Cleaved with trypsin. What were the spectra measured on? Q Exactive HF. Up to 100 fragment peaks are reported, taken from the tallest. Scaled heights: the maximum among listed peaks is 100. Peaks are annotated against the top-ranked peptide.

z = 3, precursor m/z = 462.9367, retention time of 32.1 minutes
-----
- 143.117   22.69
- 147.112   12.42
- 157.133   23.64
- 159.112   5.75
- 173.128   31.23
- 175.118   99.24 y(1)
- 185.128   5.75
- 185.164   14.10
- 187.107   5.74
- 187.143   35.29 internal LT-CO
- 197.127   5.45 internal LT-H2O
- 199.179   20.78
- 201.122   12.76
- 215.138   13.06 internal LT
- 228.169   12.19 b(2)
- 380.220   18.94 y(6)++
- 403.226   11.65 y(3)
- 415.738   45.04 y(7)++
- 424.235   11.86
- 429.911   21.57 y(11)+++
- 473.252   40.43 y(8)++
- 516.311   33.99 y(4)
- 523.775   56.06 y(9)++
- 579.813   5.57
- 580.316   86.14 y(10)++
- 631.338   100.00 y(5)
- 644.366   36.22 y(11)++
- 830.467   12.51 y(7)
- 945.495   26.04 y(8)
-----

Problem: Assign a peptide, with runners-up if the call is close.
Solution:
#1 VKLTN(+0.98)AKN(+0.98)LVER (99%)